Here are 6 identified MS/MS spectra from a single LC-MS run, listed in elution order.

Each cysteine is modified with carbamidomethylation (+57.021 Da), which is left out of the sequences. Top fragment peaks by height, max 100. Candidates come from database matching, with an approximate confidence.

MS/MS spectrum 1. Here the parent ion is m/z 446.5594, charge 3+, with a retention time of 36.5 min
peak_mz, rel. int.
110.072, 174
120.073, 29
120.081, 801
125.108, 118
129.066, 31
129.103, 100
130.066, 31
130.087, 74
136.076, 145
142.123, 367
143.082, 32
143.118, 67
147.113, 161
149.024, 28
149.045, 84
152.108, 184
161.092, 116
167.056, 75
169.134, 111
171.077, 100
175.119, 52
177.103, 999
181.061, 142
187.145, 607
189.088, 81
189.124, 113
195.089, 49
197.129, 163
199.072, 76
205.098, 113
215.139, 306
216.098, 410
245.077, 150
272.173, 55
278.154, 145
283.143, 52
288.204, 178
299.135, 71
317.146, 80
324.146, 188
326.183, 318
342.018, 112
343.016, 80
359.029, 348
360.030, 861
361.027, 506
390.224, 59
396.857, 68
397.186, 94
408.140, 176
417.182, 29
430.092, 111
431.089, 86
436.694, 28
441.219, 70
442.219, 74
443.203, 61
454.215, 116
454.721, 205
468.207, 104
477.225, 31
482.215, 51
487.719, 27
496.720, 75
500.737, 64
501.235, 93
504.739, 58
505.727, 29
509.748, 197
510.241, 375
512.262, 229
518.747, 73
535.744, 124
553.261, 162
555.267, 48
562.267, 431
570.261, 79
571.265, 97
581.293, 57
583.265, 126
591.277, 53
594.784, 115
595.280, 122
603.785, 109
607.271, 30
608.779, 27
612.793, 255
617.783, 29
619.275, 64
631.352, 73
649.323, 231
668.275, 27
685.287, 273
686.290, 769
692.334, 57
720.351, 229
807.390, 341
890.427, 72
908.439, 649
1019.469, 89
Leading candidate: LTSQTSAHWHGL - 99%
Order taken from the database: none
Fragment matches: 110.072 immonium H, 187.145 a2, 189.124 y2, 197.129 b2-H2O, 215.139 b2, 299.135 TSQ-H2O internal, 317.146 TSQ internal, 326.183 y3, 397.186 TSAH internal, 454.721 y8++, 482.215 SAHW internal, 509.748 y9-H2O++, 510.241 y9-NH3++, 512.262 y4, 518.747 y9++, 553.261 y10-H2O++, 562.267 y10++, 594.784 b11-H2O++, 595.280 b11-NH3++, 603.785 b11++, 612.793 y11++, 649.323 y5, 720.351 y6, 807.390 y7, 890.427 y8-H2O, 908.439 y8, 1019.469 y9-NH3

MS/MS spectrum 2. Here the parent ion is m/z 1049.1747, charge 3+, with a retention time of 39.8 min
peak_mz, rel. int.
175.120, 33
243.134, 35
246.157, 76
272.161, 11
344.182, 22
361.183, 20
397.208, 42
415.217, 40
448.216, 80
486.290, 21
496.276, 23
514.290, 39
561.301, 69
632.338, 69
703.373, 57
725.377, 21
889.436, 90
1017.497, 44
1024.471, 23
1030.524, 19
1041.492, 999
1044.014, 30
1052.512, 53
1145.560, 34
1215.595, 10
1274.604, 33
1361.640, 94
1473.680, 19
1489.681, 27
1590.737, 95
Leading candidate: [+42.0106]-ENAKCQNSKLEAAVAQSEQQGEAALSDAR - 90%
Order taken from the database: E1-L10, E11-A15, G21-E22
Fragment matches: 175.120 y1, 246.157 y2, 272.161 ALS internal, 361.183 y3, 448.216 y4, 561.301 y5, 632.338 y6, 703.373 y7, 889.436 y9, 1017.497 y10, 1145.560 y11, 1215.595 b10, 1274.604 y12, 1361.640 y13, 1489.681 y14

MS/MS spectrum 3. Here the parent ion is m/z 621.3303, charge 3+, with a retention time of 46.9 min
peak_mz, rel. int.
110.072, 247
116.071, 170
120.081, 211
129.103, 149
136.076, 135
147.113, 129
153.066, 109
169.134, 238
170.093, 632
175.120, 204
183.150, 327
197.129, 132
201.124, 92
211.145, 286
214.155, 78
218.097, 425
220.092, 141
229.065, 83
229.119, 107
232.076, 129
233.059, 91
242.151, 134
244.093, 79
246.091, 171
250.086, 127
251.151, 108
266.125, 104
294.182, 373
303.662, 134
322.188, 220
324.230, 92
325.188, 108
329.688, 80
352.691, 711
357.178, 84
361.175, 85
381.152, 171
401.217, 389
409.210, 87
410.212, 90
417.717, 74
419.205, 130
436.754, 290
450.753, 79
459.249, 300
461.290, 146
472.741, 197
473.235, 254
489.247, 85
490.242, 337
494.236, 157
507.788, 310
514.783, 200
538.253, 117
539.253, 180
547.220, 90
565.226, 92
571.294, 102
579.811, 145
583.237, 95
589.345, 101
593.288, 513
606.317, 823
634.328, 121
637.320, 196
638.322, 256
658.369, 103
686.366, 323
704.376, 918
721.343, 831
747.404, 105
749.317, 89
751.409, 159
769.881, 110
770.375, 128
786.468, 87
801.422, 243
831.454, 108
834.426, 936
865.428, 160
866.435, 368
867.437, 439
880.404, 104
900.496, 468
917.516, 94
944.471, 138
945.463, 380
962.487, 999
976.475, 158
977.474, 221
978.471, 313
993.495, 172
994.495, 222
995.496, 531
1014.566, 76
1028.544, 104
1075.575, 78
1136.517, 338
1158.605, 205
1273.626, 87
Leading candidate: PLLHQDPVQLDFHFR - 99%
Order taken from the database: P1-L2
Fragment matches: 110.072 immonium H, 120.081 immonium F, 169.134 PV-CO internal, 175.120 y1, 183.150 a2, 197.129 PV internal, 201.124 LD-CO internal, 211.145 b2, 214.155 QL-CO internal, 229.119 LD internal, 242.151 QL internal, 244.093 QD internal, 251.151 LH internal, 266.125 HQ internal, 303.662 y4++, 322.188 y2, 324.230 b3, 325.188 PVQ internal, 352.691 b6++, 357.178 QLD internal, 361.175 y5++, 381.152 HQD internal, 401.217 b7++, 409.210 y6-NH3++, 417.717 y6++, 450.753 b8++, 459.249 y3, 461.290 b4, 472.741 y7-H2O++, 473.235 y7-NH3++, 494.236 LHQD internal, 514.783 b9++, 571.294 y9-NH3++, 579.811 y9++, 589.345 b5, 606.317 y4, 637.320 y10++, 686.366 b6-H2O, 704.376 b6, 721.343 y5, 769.881 y12++, 770.375 y12++ isotope, 801.422 b7, 834.426 y6, 900.496 b8, 944.471 y7-H2O, 945.463 y7-NH3, 962.487 y7, 1028.544 b9, 1158.605 y9, 1273.626 y10

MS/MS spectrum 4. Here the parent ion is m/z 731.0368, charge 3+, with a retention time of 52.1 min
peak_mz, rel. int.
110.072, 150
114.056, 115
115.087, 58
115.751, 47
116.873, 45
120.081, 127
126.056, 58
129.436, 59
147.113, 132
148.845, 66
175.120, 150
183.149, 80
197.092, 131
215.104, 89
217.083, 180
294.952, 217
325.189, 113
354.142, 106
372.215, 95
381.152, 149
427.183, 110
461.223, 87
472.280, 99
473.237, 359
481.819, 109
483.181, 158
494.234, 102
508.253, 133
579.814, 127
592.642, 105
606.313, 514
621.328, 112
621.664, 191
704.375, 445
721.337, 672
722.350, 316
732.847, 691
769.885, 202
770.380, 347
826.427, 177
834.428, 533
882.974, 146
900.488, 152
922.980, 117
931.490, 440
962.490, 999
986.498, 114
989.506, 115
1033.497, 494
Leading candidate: [+42.0106]-ATDPLLHQDPVQLDFHFR - 99%
Order taken from the database: H7-D9, P10-V11, F15-F17
Fragment matches: 110.072 immonium H, 114.056 b1, 120.081 immonium F, 175.120 y1, 197.092 b2-H2O, 215.104 b2, 217.083 TD internal, 325.189 PVQ internal, 381.152 HQD internal, 427.183 b4, 473.237 y7-NH3++, 508.253 b9-H2O++, 579.814 y9++, 606.313 y4, 621.328 y15+++, 621.664 y15+++ isotope, 704.375 PLLHQD internal, 721.337 y5, 769.885 y12++, 770.380 y12++ isotope, 826.427 y13++, 834.428 y6, 882.974 y14++, 922.980 y15-NH3++, 931.490 y15++, 962.490 y7, 1033.497 b9

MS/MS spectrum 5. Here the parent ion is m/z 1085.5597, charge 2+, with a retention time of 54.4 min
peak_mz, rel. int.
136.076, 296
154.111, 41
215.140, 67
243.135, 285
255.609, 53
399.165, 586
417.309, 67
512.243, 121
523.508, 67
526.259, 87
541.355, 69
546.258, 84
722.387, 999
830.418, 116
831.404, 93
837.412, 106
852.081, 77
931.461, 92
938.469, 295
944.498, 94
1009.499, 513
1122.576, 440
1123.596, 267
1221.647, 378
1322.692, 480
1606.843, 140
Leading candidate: ELYSAGNLTVLATDPLLHQD - 99%
Order taken from the database: E1-L2, Y3-A5, G6-L8, P15-L16, H18-D20
Fragment matches: 136.076 immonium Y, 215.140 a2, 243.135 b2, 399.165 y3, 512.243 y4, 546.258 b5-H2O, 722.387 y6, 830.418 b8-H2O, 831.404 b8-NH3, 837.412 y7, 931.461 b9-H2O, 938.469 y8, 1009.499 y9, 1122.576 y10, 1221.647 y11, 1322.692 y12, 1606.843 y15

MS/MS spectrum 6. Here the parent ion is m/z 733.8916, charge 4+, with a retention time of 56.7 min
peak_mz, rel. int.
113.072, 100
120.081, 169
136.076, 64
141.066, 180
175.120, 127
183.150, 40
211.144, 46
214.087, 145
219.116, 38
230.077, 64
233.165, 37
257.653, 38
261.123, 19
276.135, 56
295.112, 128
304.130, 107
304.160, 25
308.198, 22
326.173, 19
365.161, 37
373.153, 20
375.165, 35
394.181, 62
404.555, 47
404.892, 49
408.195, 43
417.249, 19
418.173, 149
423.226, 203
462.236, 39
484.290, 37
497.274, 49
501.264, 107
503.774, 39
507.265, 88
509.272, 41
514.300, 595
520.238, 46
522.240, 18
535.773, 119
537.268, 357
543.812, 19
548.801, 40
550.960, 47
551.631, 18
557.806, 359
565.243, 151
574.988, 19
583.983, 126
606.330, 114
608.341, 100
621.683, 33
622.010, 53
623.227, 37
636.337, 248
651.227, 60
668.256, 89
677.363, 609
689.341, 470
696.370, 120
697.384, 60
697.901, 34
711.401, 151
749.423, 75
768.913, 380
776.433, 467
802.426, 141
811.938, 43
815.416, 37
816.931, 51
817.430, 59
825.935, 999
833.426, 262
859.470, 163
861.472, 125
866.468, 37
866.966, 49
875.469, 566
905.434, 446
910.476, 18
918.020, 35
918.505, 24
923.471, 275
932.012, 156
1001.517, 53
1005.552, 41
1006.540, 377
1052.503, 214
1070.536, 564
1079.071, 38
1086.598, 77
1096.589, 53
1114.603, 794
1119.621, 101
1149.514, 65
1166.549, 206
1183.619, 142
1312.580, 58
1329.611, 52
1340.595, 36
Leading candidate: EVVRPDHPALPPLDNVIFM[+15.9949]VYPLER - 99%
Order taken from the database: E1-R4, P5-D6, P8-A9, P12-L13
Fragment matches: 120.081 immonium F, 136.076 immonium Y, 175.120 y1, 183.150 LP-CO internal, 211.144 LP internal, 230.077 DN internal, 257.653 y4++, 261.123 YP internal, 295.112 FM[+15.9949] internal, 304.160 y2, 308.198 LPP internal, 326.173 PLD internal, 394.181 FM[+15.9949]V internal, 404.555 b11+++, 404.892 b11+++ isotope, 408.195 IFM[+15.9949] internal, 417.249 y3, 423.226 PPLD internal, 462.236 y7++, 484.290 b4, 497.274 y4-NH3, 501.264 b9++, 503.774 y8-CH4SO++, 507.265 VIFM[+15.9949] internal, 514.300 y4, 535.773 y8++, 537.268 PPLDN internal, 548.801 b10-H2O++, 550.960 b15+++, 557.806 b10++, 583.983 b16+++, 606.330 b11++, 621.683 b17+++, 636.337 PPLDNV internal, 677.363 y5, 696.370 b6, 711.401 b13++, 768.913 b14++, 776.433 y6, 815.416 b7-H2O, 816.931 b15-H2O++, 817.430 b15-NH3++, 825.935 b15++, 833.426 b7, 859.470 y7-CH4SO, 866.468 b16-H2O++, 866.966 b16-H2O++ isotope, 875.469 b16++, 923.471 y7, 932.012 b17++, 1001.517 b9, 1005.552 b18++, 1006.540 y8-CH4SO, 1070.536 y8, 1079.071 b19++, 1096.589 b10-H2O, 1114.603 b10, 1119.621 y9-CH4SO, 1183.619 y9

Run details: Origin (species): Homo sapiens. Fragmentation was done with HCD.